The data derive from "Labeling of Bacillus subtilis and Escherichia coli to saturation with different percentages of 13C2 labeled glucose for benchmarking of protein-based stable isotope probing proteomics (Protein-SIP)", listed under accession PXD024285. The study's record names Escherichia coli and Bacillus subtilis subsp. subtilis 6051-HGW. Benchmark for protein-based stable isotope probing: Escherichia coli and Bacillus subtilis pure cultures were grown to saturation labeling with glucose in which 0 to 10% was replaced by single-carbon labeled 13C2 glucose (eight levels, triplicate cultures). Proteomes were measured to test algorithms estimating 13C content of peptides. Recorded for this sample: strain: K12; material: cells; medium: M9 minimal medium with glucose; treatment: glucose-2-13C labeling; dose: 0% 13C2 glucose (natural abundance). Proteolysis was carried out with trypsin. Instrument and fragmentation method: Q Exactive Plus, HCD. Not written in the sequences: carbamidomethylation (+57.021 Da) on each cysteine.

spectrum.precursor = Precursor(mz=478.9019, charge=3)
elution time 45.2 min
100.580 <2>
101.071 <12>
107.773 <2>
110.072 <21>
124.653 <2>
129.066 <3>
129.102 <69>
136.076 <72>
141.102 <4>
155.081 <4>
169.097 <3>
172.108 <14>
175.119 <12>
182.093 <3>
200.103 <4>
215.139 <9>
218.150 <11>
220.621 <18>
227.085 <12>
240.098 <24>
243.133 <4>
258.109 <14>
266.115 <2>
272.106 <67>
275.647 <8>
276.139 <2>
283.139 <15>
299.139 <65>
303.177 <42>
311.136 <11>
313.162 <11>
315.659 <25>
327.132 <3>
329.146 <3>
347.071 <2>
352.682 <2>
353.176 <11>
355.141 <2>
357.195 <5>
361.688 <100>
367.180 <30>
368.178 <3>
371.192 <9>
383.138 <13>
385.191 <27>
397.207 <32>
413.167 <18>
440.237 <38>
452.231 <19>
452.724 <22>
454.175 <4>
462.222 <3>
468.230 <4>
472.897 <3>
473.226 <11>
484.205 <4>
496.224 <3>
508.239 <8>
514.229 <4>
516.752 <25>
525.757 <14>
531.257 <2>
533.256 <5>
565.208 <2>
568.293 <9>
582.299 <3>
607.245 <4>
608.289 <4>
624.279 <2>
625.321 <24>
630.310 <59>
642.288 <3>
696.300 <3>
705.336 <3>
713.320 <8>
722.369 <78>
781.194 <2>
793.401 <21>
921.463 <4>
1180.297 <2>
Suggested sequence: ARM[+15.9949]TVFASDGHAR (prob. 0.90)
PTMs: oxidation on M3
Chemical formula: C59H95N21O19S
Calculated mass: 1433.6834 Da
From protein: Oxalate decarboxylase OxdC (oxdC, O34714)
Position in protein: 289-301
Taxon: Bacillus subtilis
Stretches of unproven order: A1-F6, S8-D9, G10-A12
Peak labels: immonium H = 110.072, y(1) = 175.119, y(4)++ = 220.621, b(6)-H2O++ = 352.682, b(6)-NH3++ = 353.176, b(6)++ = 361.688, b(7)++ = 397.207, y(4) = 440.237, parent-H2O+++ = 472.897, parent-NH3+++ = 473.226, y(6)-H2O = 624.279, y(6) = 642.288, y(7)-NH3 = 696.300, b(6)-NH3 = 705.336, y(7) = 713.320, b(6) = 722.369, b(7) = 793.401